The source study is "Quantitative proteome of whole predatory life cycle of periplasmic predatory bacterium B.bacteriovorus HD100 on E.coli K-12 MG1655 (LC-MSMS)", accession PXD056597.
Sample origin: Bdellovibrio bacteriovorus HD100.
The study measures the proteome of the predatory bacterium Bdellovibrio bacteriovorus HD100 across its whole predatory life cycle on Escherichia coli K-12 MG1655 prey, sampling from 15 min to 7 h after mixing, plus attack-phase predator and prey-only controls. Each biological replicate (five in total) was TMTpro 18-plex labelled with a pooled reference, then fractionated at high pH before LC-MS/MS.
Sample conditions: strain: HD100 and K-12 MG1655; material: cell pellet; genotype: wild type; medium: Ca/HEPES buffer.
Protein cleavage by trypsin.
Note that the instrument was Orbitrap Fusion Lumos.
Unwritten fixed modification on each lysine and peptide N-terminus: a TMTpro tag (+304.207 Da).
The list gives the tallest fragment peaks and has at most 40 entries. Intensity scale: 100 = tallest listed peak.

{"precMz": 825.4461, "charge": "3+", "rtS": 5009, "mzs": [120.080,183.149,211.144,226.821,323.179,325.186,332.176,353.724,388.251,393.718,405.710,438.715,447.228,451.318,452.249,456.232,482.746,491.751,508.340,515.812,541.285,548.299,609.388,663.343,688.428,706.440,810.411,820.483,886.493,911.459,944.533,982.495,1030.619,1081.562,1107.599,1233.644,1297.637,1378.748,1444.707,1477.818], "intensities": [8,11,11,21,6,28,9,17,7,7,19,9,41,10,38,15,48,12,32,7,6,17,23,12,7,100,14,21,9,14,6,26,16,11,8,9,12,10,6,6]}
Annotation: 451.318 y1 +K | 508.340 y2 +G | 609.388 y3 +T | 706.440 y4 +P | 353.724 y4^2+ | 820.483 y5 +N | 1030.619 y7 +PL | 515.812 y7^2+ | 452.249 b1 +M(+15.99) | 663.343 b3 +PN | 810.411 b4 +F | 911.459 b5 +T | 982.495 b6 +A | 1081.562 b7 +V | 1297.637 b9 +TD | 1444.707 b10 +F | 688.428 y4-H2O | 1233.644 b9-CH4SO | 183.149 int PL-CO | 211.144 int PL | 325.186 int PLN | 120.080 Imm-F
Interpretation: M(+15.99)PNFTAVTDFPLNPTGK
Chance of being right: 0.99
Modifications: oxidation on M1
Elemental formula: C100[13C]14H178N22[15N]4O32S
Theoretical neutral mass: 2473.3172 Da
Matched intensity: 63%
Species: Bdellovibrio bacteriovorus
Stretches of unproven order: P2-N3, T8-D9, P11-L12
Probably mixed in: ENPLQIVGTINANHALLAQR (3+, m/z 826.14): 548.299 b2 | 886.493 b5 | 1107.599 y10 | 1378.748 y13 | 1477.818 y14